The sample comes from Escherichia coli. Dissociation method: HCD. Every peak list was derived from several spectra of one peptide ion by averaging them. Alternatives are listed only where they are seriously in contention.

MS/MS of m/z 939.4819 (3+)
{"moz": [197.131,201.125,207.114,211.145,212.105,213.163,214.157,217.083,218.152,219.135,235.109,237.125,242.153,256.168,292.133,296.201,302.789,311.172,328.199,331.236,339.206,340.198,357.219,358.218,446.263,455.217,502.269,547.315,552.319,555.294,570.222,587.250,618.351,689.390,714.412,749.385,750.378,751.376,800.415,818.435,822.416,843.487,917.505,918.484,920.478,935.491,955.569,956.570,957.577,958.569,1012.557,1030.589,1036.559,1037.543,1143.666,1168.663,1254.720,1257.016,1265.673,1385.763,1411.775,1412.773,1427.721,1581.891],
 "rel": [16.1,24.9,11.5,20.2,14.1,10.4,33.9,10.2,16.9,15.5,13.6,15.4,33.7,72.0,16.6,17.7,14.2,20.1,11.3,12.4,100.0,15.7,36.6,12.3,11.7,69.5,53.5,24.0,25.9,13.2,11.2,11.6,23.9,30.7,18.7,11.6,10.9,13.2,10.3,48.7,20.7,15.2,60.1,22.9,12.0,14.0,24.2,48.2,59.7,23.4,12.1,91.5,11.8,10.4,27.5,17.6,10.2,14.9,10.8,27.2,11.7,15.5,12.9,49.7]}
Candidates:
#1 LVTYQTD[+43.9898]ANGQPVNQILVEAATDIAK (prob. 0.99)
Matched intensity: 34%
Cleavages seen: 13 of 25
Organism: Escherichia coli
Residues whose order the peaks leave open: L1-V2, T3-Q11, P12-V13, N14-Q15, A25-K26
Interpreted peaks:
201.125  y2-NH3
213.163  b2
218.152  y2
296.201  b3-H2O
311.172  int PVN
331.236  y3
446.263  y4
547.315  y5
552.319  int PVNQI
618.351  y6
689.390  y7
800.415  y8-H2O
818.435  y8
917.505  y9
1030.589  y10
1143.666  y11
1254.720  y12-NH3
1385.763  y13
1581.891  y15